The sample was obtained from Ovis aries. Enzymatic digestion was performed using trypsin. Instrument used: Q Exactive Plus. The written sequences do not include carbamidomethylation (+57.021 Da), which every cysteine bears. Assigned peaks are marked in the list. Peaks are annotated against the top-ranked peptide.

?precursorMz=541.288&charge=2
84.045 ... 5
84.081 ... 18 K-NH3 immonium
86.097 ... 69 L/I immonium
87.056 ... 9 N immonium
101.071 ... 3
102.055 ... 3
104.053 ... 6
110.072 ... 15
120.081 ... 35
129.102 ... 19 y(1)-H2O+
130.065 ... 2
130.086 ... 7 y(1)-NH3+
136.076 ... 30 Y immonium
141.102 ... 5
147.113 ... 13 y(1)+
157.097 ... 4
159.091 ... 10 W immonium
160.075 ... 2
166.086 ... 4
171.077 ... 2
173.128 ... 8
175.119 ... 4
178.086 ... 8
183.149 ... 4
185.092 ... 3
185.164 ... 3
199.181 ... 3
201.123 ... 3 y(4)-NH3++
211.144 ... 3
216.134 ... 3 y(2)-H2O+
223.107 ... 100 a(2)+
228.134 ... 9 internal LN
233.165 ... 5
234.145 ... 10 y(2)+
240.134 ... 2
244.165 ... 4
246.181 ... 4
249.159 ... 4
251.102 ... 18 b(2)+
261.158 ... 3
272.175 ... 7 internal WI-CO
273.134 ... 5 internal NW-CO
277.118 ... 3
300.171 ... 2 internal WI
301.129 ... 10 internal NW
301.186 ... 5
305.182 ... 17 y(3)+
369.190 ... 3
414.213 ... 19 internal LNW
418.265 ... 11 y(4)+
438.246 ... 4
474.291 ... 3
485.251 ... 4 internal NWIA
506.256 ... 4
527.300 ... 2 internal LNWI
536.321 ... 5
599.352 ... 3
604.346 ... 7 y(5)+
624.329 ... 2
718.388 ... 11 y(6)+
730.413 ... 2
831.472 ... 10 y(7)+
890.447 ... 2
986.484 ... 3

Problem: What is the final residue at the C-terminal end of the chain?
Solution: Lysine, written K.

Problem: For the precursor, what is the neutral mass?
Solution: First m/z − 1.00728, then × 2: 1080.561 Da.

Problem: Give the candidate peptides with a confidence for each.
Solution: SYLNWIASK, 0.99

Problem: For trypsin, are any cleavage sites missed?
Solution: No.

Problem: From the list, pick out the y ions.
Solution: y1, y2, y3, y4, y5, y6 and y7.

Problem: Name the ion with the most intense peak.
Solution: mz=223.107; ion=a(2)+; description=the first 2 residues (SY), charge 1+, minus CO

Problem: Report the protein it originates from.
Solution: Acrosin (ACR, Q9GL10), residues 278 to 286; it is shared, with other genes numbering 1.